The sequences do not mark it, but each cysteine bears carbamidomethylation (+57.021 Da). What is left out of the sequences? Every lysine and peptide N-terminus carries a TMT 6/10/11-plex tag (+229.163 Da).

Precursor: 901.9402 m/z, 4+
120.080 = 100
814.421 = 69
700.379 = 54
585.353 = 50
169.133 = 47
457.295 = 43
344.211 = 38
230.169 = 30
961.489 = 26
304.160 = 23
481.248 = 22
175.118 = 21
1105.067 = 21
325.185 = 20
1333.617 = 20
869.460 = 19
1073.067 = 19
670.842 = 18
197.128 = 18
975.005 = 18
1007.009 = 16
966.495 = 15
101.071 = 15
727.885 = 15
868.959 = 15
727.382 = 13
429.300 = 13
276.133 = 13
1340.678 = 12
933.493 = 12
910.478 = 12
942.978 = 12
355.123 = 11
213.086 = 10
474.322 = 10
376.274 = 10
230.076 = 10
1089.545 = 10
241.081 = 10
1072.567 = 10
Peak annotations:
- y1 +R, 175.118
- y2 +E, 304.160
- y8, 1340.678
- y8++, 670.842
- y9++ +I, 727.382
- b1 +N, 344.211
- b2 +L, 457.295
- b3 +Q, 585.353
- b4 +D, 700.379
- b5 +N, 814.421
- b6 +F, 961.489
- b7 +Q, 1089.545
- b9 +ED, 1333.617
- a2, 429.300
- a6, 933.493
- int PV-CO, 169.133
- int PV, 197.128
- int DP, 213.086
- int DN, 230.076
- int FQ, 276.133
- int PVQ, 325.185
- imm(Q), 101.071
- imm(F), 120.080
- intact tag, 230.169
- y9++ iso1, 727.885
Peptide call: NLQDNFQEDPVQM(ox)SM(ox)IIYNCLKEER - firm
Formula: C148[13C]8H248N38[15N]2O51S3
Precursor error: -2.7 ppm
Intensity explained: 76%
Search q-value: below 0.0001
Taxon: Mus musculus
Precursor neutral mass: 3603.732 Da

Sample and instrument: The specimen is from Mus musculus. Digestion: trypsin. Mass spectrometer: Q Exactive Plus. Fragmentation method: HCD.